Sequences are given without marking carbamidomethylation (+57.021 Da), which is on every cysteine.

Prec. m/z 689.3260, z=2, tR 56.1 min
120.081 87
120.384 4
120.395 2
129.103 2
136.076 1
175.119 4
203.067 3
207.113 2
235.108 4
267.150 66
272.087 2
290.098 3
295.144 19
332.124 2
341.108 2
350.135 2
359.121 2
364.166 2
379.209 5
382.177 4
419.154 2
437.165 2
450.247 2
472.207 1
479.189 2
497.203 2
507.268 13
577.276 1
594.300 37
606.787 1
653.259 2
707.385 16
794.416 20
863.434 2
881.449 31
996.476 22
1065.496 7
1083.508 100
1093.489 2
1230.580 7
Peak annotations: y1 (175.12), y3 (379.21), y4 (450.25), y5 (507.27), y6 (594.30), y7 (707.39), y8 (794.42), y9 (881.45), y10 (996.48), y11 (1083.51), y12 (1230.58), b2 (295.14), b3 (382.18), b4 (497.20), y6-NH3 (577.28), y9-H2O (863.43), y11-H2O (1065.50), y12-H2O^2 (606.79), b3-H2O (364.17), b4-H2O (479.19), b6-H2O (653.26), a2 (267.15), internal-SD (203.07), internal-FS-CO (207.11), internal-FS (235.11), internal-SDS-H2O (272.09), internal-SDS (290.10), internal-FSD-H2O (332.12), internal-FSD (350.14), internal-FSDS (437.17), Imm-F (120.08)
Interpretation: FFSDSSISGAGFR - 99%
Intensity explained: 97%; Bond coverage: 11 of 12; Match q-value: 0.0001; Taxon: Danio rerio; Order not shown by the fragments: G11-F12

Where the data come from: Origin (species): Danio rerio. Sample details: material: gastrointestinal tract. The digest was prepared with trypsin. The mass spectrometer used was Q Exactive HF, with HCD as the fragmentation method.